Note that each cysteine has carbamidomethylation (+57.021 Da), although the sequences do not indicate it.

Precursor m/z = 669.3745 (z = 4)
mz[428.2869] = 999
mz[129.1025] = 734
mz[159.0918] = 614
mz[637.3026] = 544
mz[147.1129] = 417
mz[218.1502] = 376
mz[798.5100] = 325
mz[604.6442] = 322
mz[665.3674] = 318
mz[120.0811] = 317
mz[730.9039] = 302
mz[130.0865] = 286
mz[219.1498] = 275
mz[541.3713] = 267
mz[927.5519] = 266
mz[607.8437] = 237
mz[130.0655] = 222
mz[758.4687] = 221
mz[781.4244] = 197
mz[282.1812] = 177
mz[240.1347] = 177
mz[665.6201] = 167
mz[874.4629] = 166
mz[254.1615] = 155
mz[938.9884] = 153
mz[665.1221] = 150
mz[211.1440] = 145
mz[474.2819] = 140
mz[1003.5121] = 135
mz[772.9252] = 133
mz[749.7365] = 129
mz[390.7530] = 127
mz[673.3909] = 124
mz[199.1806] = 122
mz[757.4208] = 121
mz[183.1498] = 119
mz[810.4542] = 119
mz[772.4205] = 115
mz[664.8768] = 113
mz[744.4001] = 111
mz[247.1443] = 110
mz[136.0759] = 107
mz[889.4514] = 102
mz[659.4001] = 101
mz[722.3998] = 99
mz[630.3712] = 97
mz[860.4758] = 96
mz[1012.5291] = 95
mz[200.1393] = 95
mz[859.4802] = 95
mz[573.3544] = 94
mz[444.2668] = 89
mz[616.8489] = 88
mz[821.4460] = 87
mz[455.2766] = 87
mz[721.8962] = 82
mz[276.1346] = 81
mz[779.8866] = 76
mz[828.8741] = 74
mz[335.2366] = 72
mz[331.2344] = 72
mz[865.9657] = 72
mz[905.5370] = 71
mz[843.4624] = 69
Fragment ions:
147.11,y1+ +K
218.15,y2+ +A
331.23,y3+ +L
428.29,y4+ +P
541.37,y5+ +I
335.24,y6++ +K
798.51,y7+ +E
927.55,y8+ +E
607.84,y10++ +TW
721.90,y12++ +ID
757.42,y13++ +A
821.45,y14++ +Q
247.14,b2+ +VF
474.28,b4+ +AR
573.35,b5+ +V
630.37,b6+ +G
758.47,b7+ +K
905.54,b8+ +F
616.85,b11++ +QQA
673.39,b12++ +I
730.90,b13++ +D
781.42,b14++ +T
874.46,b15++ +W
938.99,b16++ +E
1003.51,b17++ +E
749.74,b19+++ +KI
843.46,b22+++ +PLA
129.10,y1-H2O+
130.09,y1-NH3+
200.14,y2-H2O+
390.75,y7-H2O++
455.28,y8-H2O++
444.27,b8-H2O++
772.42,b14-H2O++
219.15,a2+
664.88,prec-H2O++++
665.12,prec-NH3++++
183.15,IP-CO internal
211.14,IP internal
276.13,FQ internal
282.18,PLA internal
120.08,imm(F)
159.09,imm(W)
665.37,prec-NH3++++ isotope
665.62,prec-NH3++++ 2nd isotope
722.40,y12++ isotope
772.93,b14-H2O++ isotope
Peptide call: VFARVGKFQQAIDTWEEKIPLAK, 0.99
Modified residues: none | Chemical formula: C125H196N32O33 | Calculated mass: 2673.4643 Da | Error: +1.7 ppm | Explained intensity: 79% | Protein: Outer dynein arm-docking complex subunit 4 (ODAD4, Q96NG3) | Residues: 369-391 | Species: Homo sapiens | Precursor neutral mass: 2673.469 Da

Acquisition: Organism(s): Homo sapiens. The peptides result from digestion with trypsin. Ion dissociation was performed by HCD.